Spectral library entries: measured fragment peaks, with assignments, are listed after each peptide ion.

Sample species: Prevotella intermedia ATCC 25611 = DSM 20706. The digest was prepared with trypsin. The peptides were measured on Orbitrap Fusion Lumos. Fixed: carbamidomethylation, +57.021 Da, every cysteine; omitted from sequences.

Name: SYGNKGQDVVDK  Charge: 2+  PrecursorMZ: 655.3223
110.0709 4
129.1018 45 y1-H2O
130.0858 17 y1-NH3
136.0752 12 Y immonium
147.1124 45 y1
175.1185 6
209.0914 5
215.1024 4 DV internal
223.1073 100 a2
226.1183 21
243.1451 5 NK internal
244.1286 9 y2-H2O
245.1130 5 y2-NH3
251.1022 30 b2
259.0742 4
262.1393 77 y2
283.1395 12
300.1665 4 GNK internal
301.1136 6 GQD internal
308.1237 11 b3
310.1753 4
361.2076 33 y3
377.1451 7
400.1825 7 GQDV internal
422.1659 5 b4
425.6871 9 b8++
444.7419 7 y8++
460.2756 22 y4
461.2247 6
501.7643 5 y9++
521.7610 7 y10-NH3++
528.2780 4
530.2743 33 y10++
533.2367 4 b5-NH3
550.2598 6 b5
575.3016 10 y5
590.2524 5 b6-NH3
600.2733 9
607.2822 7 b6
611.8049 14 y11++
627.3452 4
628.7957 4
646.3185 5 precursor-H2O++
646.8097 18 precursor-NH3++
699.3403 11
721.3607 5
735.3428 7 b7
742.3731 5 y7-H2O
760.3815 56 y7
798.4094 5
833.3417 5 b8-NH3
850.3664 29 b8
858.4174 8
888.4750 18 y8
913.4333 11
931.4270 6 b9-H2O
932.4140 7 b9-NH3
949.4356 18 b9
1002.5156 8 y9
1031.4811 6 b10-NH3
1042.5135 9 y10-NH3
1048.5016 9 b10
1059.5400 36 y10
1163.5293 10 b11
ID confidence: firm

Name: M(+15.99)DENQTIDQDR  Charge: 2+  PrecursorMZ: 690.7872
93.7725 8
94.4741 8
96.1782 10
97.0646 8
97.1308 8
97.6853 11
98.8557 8
102.0546 8 E immonium
105.2141 9
105.4231 10
107.2351 12
110.0619 11
110.0711 14
120.6775 12
125.1173 12
126.5670 12
129.1018 57
130.4975 13
130.9804 13
134.9715 11
136.0751 15
144.1279 14
147.1126 17
175.1186 48 y1
177.0610 14
178.2449 27
183.7798 12
192.0730 13
199.0706 22 b2-CH4SO
237.1231 41
255.6337 18
263.0693 49 b2
265.1179 20
275.7314 15
278.9501 15
290.1462 19 y2
307.3264 17
308.6882 18
315.9842 15
392.1129 48 b3
418.2048 42 y3
480.7722 19
523.7662 20
533.2313 100 y4
580.3161 18
646.3172 36 y5
651.3017 23
659.8058 25
747.3618 78 y6
760.3952 33
767.4051 19
800.6211 19
858.4008 29 y7-NH3
875.4211 49 y7
989.4633 65 y8
1117.5486 29
1118.5090 25 y9
1244.5143 21
ID confidence: firm

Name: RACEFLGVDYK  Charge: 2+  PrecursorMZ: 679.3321
101.1069 1 K immonium
110.0709 7
120.0804 2 F immonium
129.1019 26 y1-H2O
130.0858 13 y1-NH3
136.0753 28 Y immonium
147.1124 31 y1
157.0968 3 GV internal
157.1081 1
175.1185 2
251.1021 4
260.1965 2
265.1543 1
272.1237 5 GVD internal
275.1385 1
292.1652 6 y2-H2O
293.1490 1 y2-NH3
310.1521 3
310.1757 59 y2
332.6465 1 b5++
385.2081 2 LGVD internal
388.1767 1 b3
389.1856 2 b6++
407.1924 2 y3-H2O
409.1835 1 b7-NH3++
417.6992 2 b7++
425.2025 14 y3
489.2236 3 a4
500.1928 1 b4-NH3
517.2177 8 b4
522.2650 1
524.2707 2 y4
581.2921 6 y5
584.2981 2
593.3035 8
636.2913 2 a5
647.2598 2 b5-NH3
664.2859 13 b5
670.3344 5
670.8268 6
694.3755 2 y6
749.3745 8 a6
760.3442 2 b6-NH3
777.3694 14 b6
806.3965 2 a7
817.3669 2 b7-NH3
834.3906 24 b7
862.4758 1
888.4377 2
905.4636 19 a8
916.4326 1 b8-NH3
932.3641 1
933.4585 13 b8
950.4836 2
960.5007 2
976.5006 9
991.5150 2
1000.4941 2
1031.4584 9 b9-NH3
1048.4860 100 b9
1128.5917 1
1183.5525 3 y10-H2O
1211.5480 9 b10
1229.5659 3
ID confidence: firm

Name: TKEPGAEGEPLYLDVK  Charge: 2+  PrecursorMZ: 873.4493
129.1020 68 y1-H2O
130.0861 8 y1-NH3
136.0754 10 Y immonium
147.1126 23 y1
155.0812 10 PG internal
195.1123 11
209.0926 6
211.1443 7 PL internal
212.1396 8 b2-H2O
213.1231 8 b2-NH3
226.1187 11 PGA internal
229.1546 9 y2-NH3
230.1498 56 b2
240.1342 8
246.1813 36 y2
249.1606 6
257.1140 7
258.1084 6 GAE internal
286.1398 26
297.1558 8
309.1553 14
324.1548 6
337.1510 13
341.1819 28 b3-H2O
355.1617 17 EPGA internal
359.1929 83 b3
361.2089 16 y3
374.2084 14 PLY internal
392.1806 6 YLD internal
466.1947 11
474.2925 18 y4
487.2906 6 PLYL internal
513.2317 7
523.2146 9
541.2256 28 PGAEGE internal
556.3152 9
602.3190 24 PLYLD internal
620.2617 5
637.3560 16 y5
652.2585 6
694.3599 32 y13++
751.3622 13
752.3790 5
841.4476 6
847.4933 79 y7
886.4380 5
899.4120 9 b9
914.4252 14
1027.5112 11
1033.5579 40 y9
1109.5481 6 b11
1142.5391 27
1162.6033 15 y10
1213.6129 7
1233.6375 10 y11
1241.6119 7
1243.1060 6
1290.6610 17 y12
1369.7045 10 y13-H2O
1386.7173 6
1387.7111 100 y13
1500.7285 14 b14
1517.7598 6
1637.8621 6
ID confidence: firm

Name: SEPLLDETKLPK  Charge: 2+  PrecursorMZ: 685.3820
121.5122 3
122.4209 3
129.1019 15 y1-H2O
130.0862 3 y1-NH3
132.6002 3
136.0758 4
146.1615 3
147.1124 11 y1
155.1179 3
161.5025 4
171.0760 4
178.2414 22
180.3210 3
183.1490 44 PL-CO internal
189.0868 32 a2
211.1439 43 PL internal
216.5153 4
217.0819 23 b2
218.3948 4
218.8268 3
219.1163 4
226.1183 7
226.1548 8 y2-H2O
230.1502 5 TK internal
237.4657 4
244.1655 45 y2
286.1395 4 a3
314.1346 10 b3
324.2287 10 PLL internal
326.1706 6
342.2022 4 LLD internal
346.1244 5 DET internal
357.2498 5 y3
360.0283 7
387.2696 4
408.1901 5
411.2578 5
427.2201 10 b4
439.2545 11 PLLD internal
472.2766 10 y8++
474.2224 4 DETK internal
480.6140 4
480.9754 4
528.4910 4
528.8184 5 y9++
577.3455 100 y10++
586.3945 6 y5
587.3042 15
621.2747 5
672.3964 4
682.3752 7
700.3892 17
715.4365 8 y6
797.4384 11
813.4732 6
830.4617 32 y7
892.5128 13
897.6652 4
910.5238 23
943.5457 61 y8
1056.6315 16 y9
1126.5964 5 b10
1129.6351 4
1153.6804 25 y10
ID confidence: firm